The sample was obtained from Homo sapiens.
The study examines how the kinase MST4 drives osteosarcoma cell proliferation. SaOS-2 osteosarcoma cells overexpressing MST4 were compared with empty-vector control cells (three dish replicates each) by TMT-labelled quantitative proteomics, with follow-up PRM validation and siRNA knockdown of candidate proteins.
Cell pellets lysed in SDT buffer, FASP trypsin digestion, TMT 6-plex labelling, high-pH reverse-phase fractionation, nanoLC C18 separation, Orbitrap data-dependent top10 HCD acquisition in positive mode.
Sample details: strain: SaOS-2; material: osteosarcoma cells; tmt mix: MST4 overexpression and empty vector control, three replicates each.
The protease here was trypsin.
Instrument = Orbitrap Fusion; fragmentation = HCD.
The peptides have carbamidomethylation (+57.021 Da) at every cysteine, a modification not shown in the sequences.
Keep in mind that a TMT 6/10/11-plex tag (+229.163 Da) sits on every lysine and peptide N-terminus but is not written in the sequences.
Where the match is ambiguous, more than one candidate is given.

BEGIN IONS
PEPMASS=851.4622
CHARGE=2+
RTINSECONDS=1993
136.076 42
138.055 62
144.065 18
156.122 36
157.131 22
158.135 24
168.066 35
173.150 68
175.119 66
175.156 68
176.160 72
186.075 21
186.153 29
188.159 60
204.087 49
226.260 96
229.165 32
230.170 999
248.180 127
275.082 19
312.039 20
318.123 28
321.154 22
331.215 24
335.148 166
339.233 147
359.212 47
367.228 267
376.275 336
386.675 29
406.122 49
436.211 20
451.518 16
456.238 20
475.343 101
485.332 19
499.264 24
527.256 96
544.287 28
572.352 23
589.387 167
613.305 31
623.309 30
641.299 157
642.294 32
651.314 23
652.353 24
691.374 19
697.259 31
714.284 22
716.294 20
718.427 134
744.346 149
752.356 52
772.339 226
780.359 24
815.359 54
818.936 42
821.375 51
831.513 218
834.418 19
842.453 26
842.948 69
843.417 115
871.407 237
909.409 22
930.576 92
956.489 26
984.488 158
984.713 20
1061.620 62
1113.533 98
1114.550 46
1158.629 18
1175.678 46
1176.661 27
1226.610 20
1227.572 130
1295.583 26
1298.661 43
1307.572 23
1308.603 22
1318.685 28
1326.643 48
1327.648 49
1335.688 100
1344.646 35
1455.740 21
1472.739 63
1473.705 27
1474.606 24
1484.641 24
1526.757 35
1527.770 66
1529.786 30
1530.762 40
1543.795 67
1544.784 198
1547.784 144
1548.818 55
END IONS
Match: HCNMVLENVK [0.99]
Modified residues: only the fixed ones | Formula: C67[13C]8H126N18[15N]2O20S2 | Precursor error: -0.5 ppm | Bonds covered: 9 of 9 | Organism: Homo sapiens | Neutral mass: 1700.910 Da | Stretches of unproven order: none
Peak labels:
cleaved tag	230.170
int CN	275.082
a1	339.233
b1	367.228
y1	376.275
int CNM	406.122
b5^2+	436.211
y2	475.343
a2	499.264
b2	527.256
y3-NH3	572.352
y3	589.387
a3	613.305
b3	641.299
y4	718.427
a4	744.346
b4	772.339
y5	831.513
parent-H2O^2+	842.453
parent-NH3^2+	842.948
a5	843.417
b5	871.407
y6	930.576
b6	984.488
y7	1061.620
b7	1113.533
y8-NH3	1158.629
b8	1227.572
b9	1326.643
b9 isotope	1327.648
y9	1335.688